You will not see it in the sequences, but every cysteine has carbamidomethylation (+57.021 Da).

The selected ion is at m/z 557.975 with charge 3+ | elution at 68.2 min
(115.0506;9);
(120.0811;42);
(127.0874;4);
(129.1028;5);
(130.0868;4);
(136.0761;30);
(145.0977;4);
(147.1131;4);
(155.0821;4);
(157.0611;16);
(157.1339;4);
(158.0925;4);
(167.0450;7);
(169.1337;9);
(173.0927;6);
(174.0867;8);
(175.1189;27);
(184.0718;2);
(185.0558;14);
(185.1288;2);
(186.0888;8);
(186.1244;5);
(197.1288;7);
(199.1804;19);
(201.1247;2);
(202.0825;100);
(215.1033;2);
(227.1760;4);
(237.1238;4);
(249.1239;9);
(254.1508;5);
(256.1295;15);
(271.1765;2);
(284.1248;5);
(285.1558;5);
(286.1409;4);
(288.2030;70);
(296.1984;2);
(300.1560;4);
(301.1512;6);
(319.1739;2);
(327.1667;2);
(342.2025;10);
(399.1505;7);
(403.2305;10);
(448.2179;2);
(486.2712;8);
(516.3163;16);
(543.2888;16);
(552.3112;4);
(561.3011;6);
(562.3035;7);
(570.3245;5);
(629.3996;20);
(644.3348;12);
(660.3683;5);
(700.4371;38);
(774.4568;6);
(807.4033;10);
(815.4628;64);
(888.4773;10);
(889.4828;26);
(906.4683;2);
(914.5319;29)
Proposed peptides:
1. ATVGQLPVVYTGPVDR (99%)
Modifications: none; Chemical formula: C75H122N20O23; Calculated mass: 1670.8992 Da; Matched intensity: 17%; Bonds covered: 8 of 15; Precursor neutral mass: 1670.903 Da; Order not shown by the fragments: A1-T2, V3-L6, P7-V8, P13-D15
Labelled peaks:
136.0761	Imm-Y
145.0977	a2
155.0821	b2-18
158.0925	y1-17
173.0927	b2
175.1189	y1
254.1508	b3-18
486.2712	y4
543.2888	y5
552.3112	b6-18
570.3245	b6
644.3348	y6
807.4033	y7
906.4683	y8
Likely co-fragmented peptide: IIDLVLESGR, charge 2, m/z 557.83; its peaks: b2 227.1760, y3 319.1739, b3 342.2025, y4 448.2179, y5 561.3011, y6 660.3683, y8 888.4773

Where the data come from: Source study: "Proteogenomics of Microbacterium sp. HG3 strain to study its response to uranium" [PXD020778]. Organism of origin: Microbacterium sp. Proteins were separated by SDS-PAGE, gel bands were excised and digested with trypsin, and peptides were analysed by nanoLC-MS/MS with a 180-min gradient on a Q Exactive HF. Sample details: strain: HG3. The sample was digested using trypsin. The spectra were recorded on Q Exactive HF.